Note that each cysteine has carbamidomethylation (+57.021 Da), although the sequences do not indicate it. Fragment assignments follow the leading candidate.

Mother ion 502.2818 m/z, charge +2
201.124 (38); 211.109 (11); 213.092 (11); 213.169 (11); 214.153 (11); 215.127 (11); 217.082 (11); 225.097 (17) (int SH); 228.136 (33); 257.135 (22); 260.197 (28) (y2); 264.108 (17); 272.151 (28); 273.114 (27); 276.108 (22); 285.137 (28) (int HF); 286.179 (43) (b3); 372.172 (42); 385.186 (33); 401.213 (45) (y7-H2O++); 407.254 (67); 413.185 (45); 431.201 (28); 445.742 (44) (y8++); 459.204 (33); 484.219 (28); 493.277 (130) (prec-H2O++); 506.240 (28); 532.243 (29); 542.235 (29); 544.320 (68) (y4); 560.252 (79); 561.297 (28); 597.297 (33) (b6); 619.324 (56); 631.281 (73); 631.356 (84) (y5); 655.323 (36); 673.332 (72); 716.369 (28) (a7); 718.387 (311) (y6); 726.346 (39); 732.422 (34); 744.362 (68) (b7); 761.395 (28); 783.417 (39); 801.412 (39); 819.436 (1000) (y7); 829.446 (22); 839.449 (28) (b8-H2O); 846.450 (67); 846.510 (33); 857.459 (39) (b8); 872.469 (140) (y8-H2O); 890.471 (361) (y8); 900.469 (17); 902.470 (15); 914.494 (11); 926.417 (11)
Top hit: LATSSHFLK - 99%
Formula: C46H74N12O13; Error: -0.8 ppm; Measured neutral mass: 1002.549 Da; Stretches of unproven order: none

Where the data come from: Sample origin: Oncorhynchus mykiss. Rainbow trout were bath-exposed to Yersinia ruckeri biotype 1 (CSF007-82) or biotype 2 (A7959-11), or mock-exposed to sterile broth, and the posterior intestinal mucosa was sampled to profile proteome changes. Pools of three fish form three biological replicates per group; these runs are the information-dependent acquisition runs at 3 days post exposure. Posterior intestinal mucosa scraped, pooled from 3 fish, lysed in urea/thiourea/CHAPS buffer, FASP digestion with trypsin/Lys-C, iRT peptides spiked; microflow C18 LC on TripleTOF 5600+, information-dependent acquisition (Top-40) for library, SWATH for quantification. Proteolytic enzyme: trypsin. Acquired on TripleTOF 5600.